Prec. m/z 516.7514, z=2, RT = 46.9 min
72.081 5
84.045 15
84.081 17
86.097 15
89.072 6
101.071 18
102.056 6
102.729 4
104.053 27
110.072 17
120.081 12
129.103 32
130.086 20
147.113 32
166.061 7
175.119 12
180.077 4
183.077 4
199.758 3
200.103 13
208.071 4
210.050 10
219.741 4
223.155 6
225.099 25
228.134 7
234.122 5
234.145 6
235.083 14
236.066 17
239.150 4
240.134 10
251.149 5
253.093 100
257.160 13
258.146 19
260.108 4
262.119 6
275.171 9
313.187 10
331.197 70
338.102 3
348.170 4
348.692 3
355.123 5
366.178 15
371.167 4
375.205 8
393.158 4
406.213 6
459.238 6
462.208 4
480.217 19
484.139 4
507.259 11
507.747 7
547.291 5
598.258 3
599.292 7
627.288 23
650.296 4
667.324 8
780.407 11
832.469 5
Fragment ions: 147.113 [y1], 275.171 [y2], 406.213 [y3], 667.324 [y5], 780.407 [y6], 459.238 [y7 2+], 253.093 [b2], 366.178 [b3], 480.217 [b4], 627.288 [b5], 129.103 [y1-H2O], 130.086 [y1-NH3], 257.160 [y2-H2O], 258.146 [y2-NH3], 650.296 [y5-NH3], 235.083 [b2-H2O], 348.170 [b3-H2O], 462.208 [b4-H2O], 225.099 [a2], 599.292 [a5], 507.747 [parent-H2O 2+], 223.155 [HI-CO internal], 228.134 [IN internal], 234.122 [NF-CO internal], 251.149 [HI internal], 260.108 [MQ internal], 262.119 [NF internal], 375.205 [INF internal], 393.158 [NFM internal], 84.045 [immonium Q-NH3], 84.081 [immonium K-NH3], 86.097 [immonium L/I], 101.071 [immonium Q], 104.053 [immonium M], 110.072 [immonium H], 120.081 [immonium F]
Proposed peptide: DHINFMQK - 99%
Molecular formula: C45H69N13O13S
Calculated monoisotopic mass: 1031.4859 Da
Matched intensity: 69%
Backbone bonds with an ion: 7 of 7
Protein: Reticulocalbin-3 (calu-1, G5EBH7)
Protein positions: 87-94
Protein's organism: Caenorhabditis elegans

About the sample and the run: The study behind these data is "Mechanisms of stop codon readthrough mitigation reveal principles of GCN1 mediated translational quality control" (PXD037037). The study's record names Caenorhabditis elegans and Homo sapiens. Digested with trypsin. For these measurements the instrument was Q Exactive HF and fragmentation was done by HCD.